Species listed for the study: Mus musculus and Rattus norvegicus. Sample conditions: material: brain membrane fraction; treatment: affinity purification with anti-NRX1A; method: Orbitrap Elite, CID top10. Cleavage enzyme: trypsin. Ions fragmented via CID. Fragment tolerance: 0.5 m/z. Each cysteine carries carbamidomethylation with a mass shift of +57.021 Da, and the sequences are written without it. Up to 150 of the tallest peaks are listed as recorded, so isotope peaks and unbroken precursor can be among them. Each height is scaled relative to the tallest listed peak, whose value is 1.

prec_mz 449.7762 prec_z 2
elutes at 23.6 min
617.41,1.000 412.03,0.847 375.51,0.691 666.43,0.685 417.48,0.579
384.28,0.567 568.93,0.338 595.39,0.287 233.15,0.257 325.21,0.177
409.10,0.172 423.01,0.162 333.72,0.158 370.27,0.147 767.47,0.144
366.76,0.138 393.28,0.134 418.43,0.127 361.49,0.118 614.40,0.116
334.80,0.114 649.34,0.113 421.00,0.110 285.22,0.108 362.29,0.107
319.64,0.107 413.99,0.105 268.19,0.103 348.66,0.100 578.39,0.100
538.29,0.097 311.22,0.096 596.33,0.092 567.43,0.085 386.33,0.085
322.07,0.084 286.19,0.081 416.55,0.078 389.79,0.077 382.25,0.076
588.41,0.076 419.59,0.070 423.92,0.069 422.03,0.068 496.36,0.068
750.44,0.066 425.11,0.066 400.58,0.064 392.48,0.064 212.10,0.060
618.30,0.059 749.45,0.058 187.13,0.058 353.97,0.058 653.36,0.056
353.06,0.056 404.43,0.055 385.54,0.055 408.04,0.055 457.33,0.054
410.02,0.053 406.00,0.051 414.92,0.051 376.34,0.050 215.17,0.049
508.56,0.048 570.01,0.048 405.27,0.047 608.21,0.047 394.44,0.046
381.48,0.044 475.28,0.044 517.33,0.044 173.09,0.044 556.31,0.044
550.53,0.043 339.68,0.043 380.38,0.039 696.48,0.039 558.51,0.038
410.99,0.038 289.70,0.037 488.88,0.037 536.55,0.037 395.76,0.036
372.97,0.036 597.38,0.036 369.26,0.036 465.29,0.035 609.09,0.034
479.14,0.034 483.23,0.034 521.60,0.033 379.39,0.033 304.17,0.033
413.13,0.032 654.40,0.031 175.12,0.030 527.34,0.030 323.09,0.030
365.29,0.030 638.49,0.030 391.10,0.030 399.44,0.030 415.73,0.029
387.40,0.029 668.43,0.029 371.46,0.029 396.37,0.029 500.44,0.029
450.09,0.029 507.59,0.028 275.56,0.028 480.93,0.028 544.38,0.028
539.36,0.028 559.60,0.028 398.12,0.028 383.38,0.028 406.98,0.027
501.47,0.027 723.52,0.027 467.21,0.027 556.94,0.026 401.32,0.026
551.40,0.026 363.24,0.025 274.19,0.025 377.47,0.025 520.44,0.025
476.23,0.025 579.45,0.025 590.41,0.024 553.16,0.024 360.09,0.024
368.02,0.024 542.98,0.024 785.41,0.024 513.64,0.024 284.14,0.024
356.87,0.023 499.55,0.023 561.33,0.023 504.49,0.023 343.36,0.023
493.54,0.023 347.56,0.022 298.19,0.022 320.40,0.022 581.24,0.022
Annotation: 233.15 y_2 +TI | 304.17 y_3 +A | 517.33 y_5 +NV | 614.40 y_6 +P | 285.22 b_2 +KR | 382.25 b_3 +P | 496.36 b_4 +N | 595.39 b_5 +V | 666.43 b_6 +A | 767.47 b_7 +T | 384.28 b_7^2 | 268.19 b_2-NH3 | 365.29 b_3-NH3 | 578.39 b_5-NH3 | 649.34 b_6-NH3 | 749.45 b_7-H2O | 567.43 a_5 | 383.38 b_3 M+1 | 579.45 b_5-NH3 M+1
Sequences that fit:
1) KRPNVATI, firm, 99%
Modifications: none
Calculated mass: 897.5396 Da
Precursor error: -1.9 ppm
Share of listed intensity explained: 23%
Observed mass: 897.538 Da
Residues whose order the peaks leave open: K1-R2